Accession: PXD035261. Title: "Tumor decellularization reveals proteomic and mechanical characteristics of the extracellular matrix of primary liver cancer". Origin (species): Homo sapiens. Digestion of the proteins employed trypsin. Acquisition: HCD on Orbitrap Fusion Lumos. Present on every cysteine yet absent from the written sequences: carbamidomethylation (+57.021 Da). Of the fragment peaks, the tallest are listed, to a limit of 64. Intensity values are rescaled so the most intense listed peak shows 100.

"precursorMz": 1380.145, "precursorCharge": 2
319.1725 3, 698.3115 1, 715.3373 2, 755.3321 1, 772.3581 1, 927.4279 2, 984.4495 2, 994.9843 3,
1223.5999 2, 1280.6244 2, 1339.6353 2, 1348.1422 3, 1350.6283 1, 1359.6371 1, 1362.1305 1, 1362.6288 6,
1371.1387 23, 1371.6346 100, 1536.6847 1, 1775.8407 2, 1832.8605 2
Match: QGPSGASGERGPP[+15.9949]GPMGPP[+15.9949]GLAGPP[+15.9949]GESGR [25%]
Observed mass: 2758.275 Da
Fragment ions:
319.1725 3 <y3>, 698.3115 1 <y7-NH3>, 715.3373 2 <y7>, 755.3321 1 <y8-NH3>, 772.3581 1 <y8>, 927.4279 2 <b10>, 984.4495 2 <b11>, 994.9843 3 <y21++>,
1223.5999 2 <y13>, 1280.6244 2 <y14>, 1339.6353 2 <unassigned>, 1348.1422 3 <unassigned>, 1350.6283 1 <unassigned>, 1359.6371 1 <unassigned>, 1362.1305 1 <unassigned>, 1362.6288 6 <unassigned>,
1371.1387 23 <p-H2O++>, 1371.6346 100 <p-NH3++>, 1536.6847 1 <b17>, 1775.8407 2 <y19>, 1832.8605 2 <y20>